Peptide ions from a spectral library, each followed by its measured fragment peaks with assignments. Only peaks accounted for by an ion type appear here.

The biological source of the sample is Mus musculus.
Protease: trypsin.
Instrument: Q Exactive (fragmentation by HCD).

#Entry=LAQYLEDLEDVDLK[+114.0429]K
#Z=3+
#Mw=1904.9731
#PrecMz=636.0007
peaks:
    617.360=100.0 <y4>
    831.459=94.6 <y6>
    960.498=65.9 <y7>
    389.250=62.5 <y2>
    157.133=49.5 <a2>
    313.186=43.2 <b3>
    185.128=39.7 <b2>
    716.432=39.6 <y5>
    358.158=39.4 <internal-LED>
    502.333=38.2 <y3>
    201.123=33.7 <internal-DL-CO>
    833.400=31.4 <b7>
    589.332=29.0 <b5>
    249.159=28.0 <internal-YL-CO>
    471.254=27.5 <internal-DLK[+114.0429]>
    1188.608=26.0 <y9>
    476.250=25.1 <b4>
    136.075=24.7 <Y immonium>
    187.107=23.6 <internal-DV-CO>
    1317.652=22.0 <y10>
    245.077=21.6 <internal-ED>
    200.103=20.5 <internal-AQ>
    243.133=20.1 <internal-LE>
    229.119=17.7 <internal-DL>
    264.134=17.6 <internal-QY-CO>
    147.113=17.1 <y1>
    277.155=16.8 <internal-YL>
    215.138=16.2 <internal-LE-CO>
    363.165=16.0 <internal-AQY>
    1073.583=9.4 <y8>
    227.066=9.2 <internal-ED-H2O>
    942.490=9.1 <y7-H2O>
    852.927=8.2 <y13-NH3++>
    292.129=7.9 <internal-QY>
    718.374=7.9 <b6>
    340.150=7.8 <internal-LED-H2O>
    215.102=7.6 <internal-DV>
    448.255=6.6 <a4>
    521.220=6.5 <internal-YLED>
    473.185=6.4 <internal-DLED>
    471.748=5.5 <y7-H2O++>
    330.128=5.4 <internal-DVD>
END
Estimated confidence: 99%

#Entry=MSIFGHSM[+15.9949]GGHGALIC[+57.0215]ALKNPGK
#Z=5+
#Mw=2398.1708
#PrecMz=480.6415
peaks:
    301.187=100.0 <y3>
    690.011=78.9 <y20+++>
    191.085=62.5 <a2>
    887.475=60.1 <y8>
    543.325=55.5 <y5>
    727.444=54.5 <y7>
    415.230=50.2 <y4>
    444.242=38.5 <y8++>
    640.990=35.9 <y19+++>
    656.409=32.4 <y6>
    621.359=30.3 <y12++>
    1000.558=30.0 <y9>
    219.080=29.4 <b2>
    621.983=29.2 <y18+++>
    576.629=22.4 <y17+++ isotope>
    342.155=18.3 <internal-FGH>
    576.294=18.1 <y17+++>
    204.134=17.3 <y2>
    345.158=16.6 <internal-IC[+57.0215]A>
    500.785=8.9 <y9++>
    1113.651=8.9 <y10>
END
Estimated confidence: 95%

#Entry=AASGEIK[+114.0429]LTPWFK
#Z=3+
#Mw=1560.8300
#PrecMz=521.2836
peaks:
    577.313=100.0 <y4>
    115.087=97.5 <a2>
    143.081=63.5 <b2>
    791.444=44.1 <y6>
    274.103=41.6 <internal-SGE>
    294.181=41.5 <y2>
    678.360=37.7 <y5>
    147.113=29.8 <y1>
    284.138=29.2 <internal-PW>
    129.102=28.4 <y1-H2O>
    120.081=25.4 <F immonium>
    1033.583=22.8 <y7>
    480.260=18.6 <y3>
    573.836=15.6 <y8++>
    660.349=12.0 <y5-H2O>
    159.092=11.8 <W immonium>
    457.278=11.8 <internal-K[+114.0429]LT>
    289.159=11.6 <y4++>
    356.229=11.1 <internal-IK[+114.0429]>
    130.086=10.2 <y1-NH3>
    431.208=9.7 <internal-PWF>
    187.144=9.5 <internal-LT-CO>
    256.144=9.4 <internal-PW-CO>
    416.177=9.1 <b5>
    145.060=8.4 <internal-SG>
    387.188=8.0 <internal-SGEI>
    773.437=7.9 <y6-H2O>
    517.799=4.4 <y7++ isotope>
    230.112=4.3 <b3>
    517.297=4.3 <y7++>
    771.400=4.3 <b7>
    187.071=4.2 <internal-GE>
    276.171=3.6 <y2-H2O>
    385.187=3.4 <internal-TPW>
    398.168=3.2 <b5-H2O>
    215.139=3.2 <internal-LT>
    328.235=3.1 <internal-IK[+114.0429]-CO>
    256.091=3.1 <internal-SGE-H2O>
    125.071=2.8 <b2-H2O>
    269.124=2.6 <b4-H2O>
END
Estimated confidence: 99%

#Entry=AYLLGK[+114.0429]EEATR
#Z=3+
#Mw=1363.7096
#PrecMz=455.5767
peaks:
    207.112=100.0 <a2>
    136.075=88.2 <Y immonium>
    235.107=52.1 <b2>
    904.447=51.8 <y7>
    605.287=43.9 <y5>
    199.180=31.0 <internal-LL-CO>
    509.269=27.6 <y8++>
    452.726=24.2 <y7++>
    424.216=23.1 <y6++>
    476.245=21.7 <y4>
    347.203=19.3 <y3>
    565.810=12.5 <y9++>
    348.190=11.8 <b3>
    227.175=11.1 <internal-LL>
    175.119=10.9 <y1>
    847.426=9.7 <y6>
    276.166=8.7 <y2>
    249.159=8.7 <internal-YL-CO>
    1017.525=8.2 <y8>
    413.250=7.4 <internal-LGK[+114.0429]>
    277.153=6.4 <internal-YL>
    300.166=5.1 <internal-GK[+114.0429]>
    500.260=4.2 <y8-H2O++>
    415.207=4.0 <y6-H2O++>
    587.281=4.0 <y5-H2O>
    429.208=3.7 <internal-GK[+114.0429]E>
    443.723=3.4 <y7-H2O++>
    886.432=3.1 <y7-H2O>
    542.295=2.5 <internal-LGK[+114.0429]E>
    526.330=1.4 <internal-LLGK[+114.0429]>
    259.139=1.2 <y2-NH3>
    458.235=1.1 <y4-H2O>
    171.112=1.1 <internal-LG>
END
Estimated confidence: 99%